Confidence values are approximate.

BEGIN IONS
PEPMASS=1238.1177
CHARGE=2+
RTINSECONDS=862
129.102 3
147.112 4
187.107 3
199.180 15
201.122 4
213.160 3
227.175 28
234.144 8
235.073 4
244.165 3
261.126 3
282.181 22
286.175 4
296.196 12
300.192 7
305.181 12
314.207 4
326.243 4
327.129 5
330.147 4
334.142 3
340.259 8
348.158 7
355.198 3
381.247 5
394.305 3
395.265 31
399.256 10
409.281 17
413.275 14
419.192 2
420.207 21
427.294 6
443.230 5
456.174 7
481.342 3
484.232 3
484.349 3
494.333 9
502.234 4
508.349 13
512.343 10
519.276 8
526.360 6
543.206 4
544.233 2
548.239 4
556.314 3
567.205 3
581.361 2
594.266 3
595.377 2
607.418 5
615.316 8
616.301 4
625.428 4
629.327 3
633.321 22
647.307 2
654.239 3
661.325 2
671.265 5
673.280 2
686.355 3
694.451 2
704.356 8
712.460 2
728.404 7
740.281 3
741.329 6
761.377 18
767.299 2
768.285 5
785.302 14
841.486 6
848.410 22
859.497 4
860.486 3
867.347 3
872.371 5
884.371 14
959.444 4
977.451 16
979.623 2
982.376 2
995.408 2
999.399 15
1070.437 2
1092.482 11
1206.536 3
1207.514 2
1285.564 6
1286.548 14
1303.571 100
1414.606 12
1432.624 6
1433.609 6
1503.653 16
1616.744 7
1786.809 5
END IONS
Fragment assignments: 147.11: y1 +K | 234.14: y2 +S | 305.18: y3 +A | 420.21: y4 +D | 519.28: y5 +V | 633.32: y6 +N | 704.36: y7 +A | 761.38: y8 +G | 848.41: y9 +S | 977.45: y10 +E | 1092.48: y11 +D | 1303.57: y13 +PN | 1432.62: y14 +E | 1503.65: y15 +A | 1616.74: y16 +L | 227.18: b2 +IL | 340.26: b3 +L | 427.29: b4 +S | 526.36: b5 +V | 625.43: b6 +V | 712.46: b7 +S | 859.50: b8 +M[+15.9949] | 129.10: y1-H2O | 615.32: y6-H2O | 959.44: y10-H2O | 1285.56: y13-H2O | 1286.55: y13-NH3 | 1414.61: y14-H2O | 1786.81: y18-CH4SO | 409.28: b4-H2O | 508.35: b5-H2O | 607.42: b6-H2O | 694.45: b7-H2O | 841.49: b8-H2O | 979.62: b10-CH4SO | 199.18: a2 | 187.11: internal SV | 201.12: internal LS | 235.07: internal SM[+15.9949] | 261.13: internal M[+15.9949]L | 282.18: internal LSV-H2O | 286.18: internal SVV | 296.20: internal LLS-H2O | 300.19: internal LSV | 314.21: internal LLS | 327.13: internal PND | 330.15: internal SM[+15.9949]L-H2O | 334.14: internal VSM[+15.9949] | 348.16: internal SM[+15.9949]L | 413.28: internal LLSV | 419.19: internal SM[+15.9949]LA | 456.17: internal EPND | 543.21: internal PNDES
What it could be: {"ILLSVVSM[+15.9949]LAEPNDESGANVDASK": "99%"}
Monoisotopic mass: 2474.2210 Da; Intensity explained: 70%; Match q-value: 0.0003; Precursor neutral mass: 2474.221 Da; Order taken from the database: P12-N13

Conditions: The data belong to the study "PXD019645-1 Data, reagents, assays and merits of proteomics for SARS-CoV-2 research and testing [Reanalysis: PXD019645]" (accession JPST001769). Proteins were subjected to digestion with trypsin. Acquired on Orbitrap Fusion Lumos.